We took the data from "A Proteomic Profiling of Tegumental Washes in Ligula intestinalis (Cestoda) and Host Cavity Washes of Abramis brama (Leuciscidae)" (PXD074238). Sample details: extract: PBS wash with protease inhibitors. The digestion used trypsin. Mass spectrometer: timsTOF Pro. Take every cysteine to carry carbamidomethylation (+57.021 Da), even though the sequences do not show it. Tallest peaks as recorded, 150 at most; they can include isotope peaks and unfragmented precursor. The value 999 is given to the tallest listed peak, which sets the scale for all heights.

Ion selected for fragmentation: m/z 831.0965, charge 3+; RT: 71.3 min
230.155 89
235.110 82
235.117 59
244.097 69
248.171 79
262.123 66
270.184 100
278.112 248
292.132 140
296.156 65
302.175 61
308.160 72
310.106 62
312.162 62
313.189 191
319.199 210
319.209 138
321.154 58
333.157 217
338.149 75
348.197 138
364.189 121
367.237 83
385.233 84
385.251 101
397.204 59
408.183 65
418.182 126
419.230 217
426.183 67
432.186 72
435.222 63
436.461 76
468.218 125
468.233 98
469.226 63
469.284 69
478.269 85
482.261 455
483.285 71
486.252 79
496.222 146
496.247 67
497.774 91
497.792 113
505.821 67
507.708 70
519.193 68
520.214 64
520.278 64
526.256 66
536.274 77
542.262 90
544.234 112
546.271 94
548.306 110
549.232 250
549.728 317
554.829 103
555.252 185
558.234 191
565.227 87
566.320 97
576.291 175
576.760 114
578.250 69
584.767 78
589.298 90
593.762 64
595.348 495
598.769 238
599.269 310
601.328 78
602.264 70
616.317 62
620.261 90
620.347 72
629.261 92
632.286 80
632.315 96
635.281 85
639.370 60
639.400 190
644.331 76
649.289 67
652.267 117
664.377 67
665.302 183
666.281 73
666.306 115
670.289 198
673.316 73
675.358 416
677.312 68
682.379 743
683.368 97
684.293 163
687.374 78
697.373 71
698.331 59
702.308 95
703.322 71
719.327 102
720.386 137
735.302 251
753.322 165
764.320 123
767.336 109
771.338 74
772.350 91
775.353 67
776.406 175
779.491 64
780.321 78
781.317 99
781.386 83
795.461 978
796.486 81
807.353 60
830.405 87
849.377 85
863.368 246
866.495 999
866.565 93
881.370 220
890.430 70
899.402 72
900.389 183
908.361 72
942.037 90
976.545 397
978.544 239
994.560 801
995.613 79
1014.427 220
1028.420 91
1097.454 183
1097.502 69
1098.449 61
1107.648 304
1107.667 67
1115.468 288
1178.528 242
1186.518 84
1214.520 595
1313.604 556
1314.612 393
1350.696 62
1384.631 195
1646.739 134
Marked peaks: 235.110 is b2, 270.184 is int(VVA), 278.112 is int(YGG), 292.132 is b3, 302.175 is y3-NH3, 313.189 is int(ALQ), 319.199 is y3, 364.189 is int(SLY), 435.222 is int(SLYA), 482.261 is y4, 496.222 is b5, 497.774 is y9^2+, 595.348 is y5, 639.370 is y12^2+, 652.267 is b7-H2O, 664.377 is y6-H2O, 670.289 is b7, 682.379 is y6, 753.322 is b8-H2O, 771.338 is b8, 795.461 is y7, 866.495 is y8, 881.370 is b9-H2O, 899.402 is b9, 976.545 is y9-H2O, 994.560 is y9, 1014.427 is b10, 1097.454 is b11-H2O, 1098.449 is b11-H2O isotope, 1107.648 is y10, 1115.468 is b11, 1214.520 is b12, 1313.604 is b13, 1314.612 is b13 isotope, 1384.631 is b14
Proposed sequence: AYGGFSSTQDTVVALQALSLYATK
Confidence: confident, 99%
Other candidates: none
PTMs: none; Formula: C112H175N27O37; Matched intensity: 45%; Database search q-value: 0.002; Neutral mass: 2490.268 Da; Order taken from the database: A1-Y2, G4-F5, A22-K24